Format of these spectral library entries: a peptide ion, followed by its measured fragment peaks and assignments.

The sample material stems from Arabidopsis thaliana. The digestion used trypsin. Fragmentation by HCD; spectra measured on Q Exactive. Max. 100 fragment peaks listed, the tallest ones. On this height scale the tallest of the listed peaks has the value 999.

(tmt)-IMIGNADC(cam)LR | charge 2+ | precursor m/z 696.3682
110.071 372
112.087 75 imm(R-NH3)
115.086 41
116.016 46
116.071 48
120.081 88
133.042 285 imm(C(cam))
136.075 57
157.109 36 y1-H2O
158.092 106 y1-NH3
159.091 34
171.112 34
173.149 42
175.118 626 y1
175.157 27
181.096 41
186.153 32
188.159 67
198.088 31
225.099 28
226.700 89
226.732 215
230.169 999 whole tag
246.127 105
248.179 432
253.091 37
255.143 49
271.176 50 y2-NH3
272.170 588
272.205 43
288.202 30 y2
301.243 46
313.203 29
315.257 237 a1
329.238 108
343.253 328 b1
344.251 42 b1+i
376.274 203
386.216 46
412.275 46
415.245 32
440.233 28
446.296 37 a2
448.231 404 y3
460.278 126
474.293 264 b2
477.300 37
489.280 30
489.357 130
525.354 40
530.306 28
559.381 35 a3
587.382 144 b3
587.492 35
587.616 33
588.375 31
592.312 54
596.397 57
620.308 195
644.405 109 b4
645.396 39
675.390 39
688.375 38
702.362 38
730.447 56 a5
731.320 31 y6-NH3
731.481 100
754.460 33
758.453 149 b5
790.430 53
800.403 50
805.368 89 y7
811.501 49 b6-H2O
819.431 42
829.498 34 b6
860.520 72
861.540 49
918.456 94 y8
928.474 33
944.507 162 b7
978.430 36
1025.578 62
1049.481 234 y9
1076.541 61 a8
1077.508 31
1104.549 33 b8
1159.493 31
1162.573 86
1218.608 37
1220.610 43
1233.628 123
1234.615 283
1235.609 360
Confidence in the match: 0.99

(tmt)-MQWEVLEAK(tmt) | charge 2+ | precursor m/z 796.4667
110.074 240
120.083 135
136.078 196
157.099 53
158.096 39
159.095 137 imm(W)
169.137 41
173.153 58
175.122 188
175.160 67
188.164 109
194.132 111
197.132 50
200.140 38
213.091 80
226.720 682
230.174 999 whole tag
234.164 316
248.185 339
262.159 274
319.183 114
333.221 80 a1
344.218 77
361.217 143 b1
362.225 118
365.239 36
376.283 411 y1
390.218 91
422.068 42
433.302 69
444.276 40
447.322 128 y2
473.340 72
489.277 189 b2
489.369 113
529.342 54
530.338 62
558.352 64 y3-H2O
561.255 54
576.363 77 y3
602.303 51
602.455 42
634.375 55
676.368 64
689.456 70 y4
729.419 61
765.442 64
787.972 69
788.491 71
789.526 72
791.432 57
798.430 94
804.410 109 b4
903.474 68 b5
904.485 145
1104.643 52
1146.609 83
1203.707 49
1217.673 70
1232.712 51
1331.788 60
1420.794 54
1434.795 73
1435.784 152
1436.800 170
1438.806 140
Confidence in the match: 0.99

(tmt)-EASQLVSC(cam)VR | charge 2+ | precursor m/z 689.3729
109.999 47
110.072 92
112.087 117 imm(R-NH3)
115.087 52
116.071 67
120.081 230
133.043 81 imm(C(cam))
158.093 239 y1-NH3
173.151 109
175.119 764 y1
186.155 58
188.161 58
207.115 61
207.969 51
210.026 145
226.715 595
230.171 999 whole tag
248.072 48
248.182 206
256.130 49
257.163 91 y2-NH3
287.189 44
305.164 53
306.739 47
315.260 133
322.187 65
331.219 100 a1
343.256 171
359.215 173 b1
376.275 248
417.190 64 y3-NH3
430.252 94 b2
434.229 64 y3
447.313 79
471.315 110
477.326 64
487.300 50
500.357 213
504.229 67 y4-NH3
517.282 65 b3
567.811 104
572.372 66
577.318 54
600.359 72
617.361 57
626.375 99
645.343 202 b4
657.375 279
671.430 123
680.378 72 precursor-H2O²⁺
730.435 59 a5
758.429 206 b5
778.273 172
857.495 111 b6
861.474 52 y7
872.466 79
944.515 49 b7
948.484 99 y8
969.410 113
1019.530 131 y9
1035.376 112
1036.394 88
1037.377 48
1148.499 88
1203.510 93
1205.506 75
1219.560 191
1220.562 478
1221.577 503
1225.539 63
Confidence in the match: 0.90

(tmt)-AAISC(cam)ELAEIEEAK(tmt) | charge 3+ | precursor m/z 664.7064
110.073 285
120.074 38
120.083 258
133.046 83 imm(C(cam))
136.078 171
139.089 66
141.070 48
155.084 53
159.095 119
167.086 50
169.064 44
175.122 112
183.153 176
185.095 60
191.089 82
197.132 75
199.075 92
201.091 182
210.092 59
215.143 115
226.711 501
226.741 117
230.174 532 whole tag
238.124 59
243.139 101
248.186 213
263.145 147
277.685 68
285.089 49
289.166 62
290.086 100
301.214 78 b1
302.121 49
310.670 61
312.196 131
314.178 67 internal ELA
324.669 55
357.700 88
371.191 111
371.253 71
372.250 109 b2
373.198 151
376.282 689 y1
385.725 119
401.193 123
411.252 60
431.232 100
433.305 108
447.321 523 y2
459.776 56
485.261 124
485.341 269 b3
486.331 65
487.772 92
508.303 268
549.264 68
553.297 69
554.364 87 b4-H2O
555.356 56
558.355 122 y3-H2O
572.370 287 b4
576.365 483 y3
624.368 63
633.335 248
641.394 135
643.445 93
648.338 110
677.455 75
683.407 80
687.398 77 y4-H2O
705.413 577 y4
732.404 205 b5
733.429 91
740.501 204
741.503 233
747.405 74
798.435 178
818.494 248 y5
833.458 149 a6
834.449 61 a6+i
860.457 63
861.449 999 b6
929.507 71
946.527 67 a7
947.548 151 y6
974.542 161 b7
1018.582 53 y7
1045.566 87 b8
1108.550 64
1174.618 113 b9
1310.622 52
Confidence in the match: 0.99

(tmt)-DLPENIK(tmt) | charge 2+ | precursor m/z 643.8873
110.071 176
120.080 81
136.075 58
158.092 24
159.133 26
173.149 53
175.118 128
175.156 51
176.159 59
183.149 24
185.885 19
188.159 80
199.107 57 internal PE-CO
219.753 25
226.726 333
227.101 87 internal PE
229.166 25
230.147 17
230.169 829 whole tag
230.198 27
239.106 21
248.179 262
256.322 25
272.171 79
273.211 95
315.257 50
341.143 62 internal PEN
343.253 79
345.196 999 b1
365.237 38
376.274 515 y1
376.334 32
415.249 34 y5²⁺
426.233 46
430.284 286 a2
442.315 22
446.246 70
454.227 51 internal LPEN
458.202 38
458.278 437 b2
489.361 154 y2
511.339 27
547.385 42
555.330 35 b3
559.325 83
571.359 45
572.315 29
587.319 80
603.398 177 y3
604.409 39 y3+i
616.345 32
633.824 32
634.877 36 precursor-H2O²⁺
635.375 80 precursor-NH3²⁺
635.877 84 precursor-NH3²⁺+i
656.376 54 a4
658.391 28
671.374 27
672.373 74
684.374 145 b4
701.385 66
715.419 90 y4-NH3
728.387 29
732.439 65 y4
756.424 50
770.423 57 a5
786.455 27
798.415 188 b5
829.495 604 y5
844.458 46
883.505 59 a6
911.494 98 b6
929.505 56
942.571 176 y6
1057.609 60
1058.592 56
1111.631 46
1112.622 47
1114.620 55
1128.638 118
1129.642 312
1131.648 277
Confidence in the match: 0.99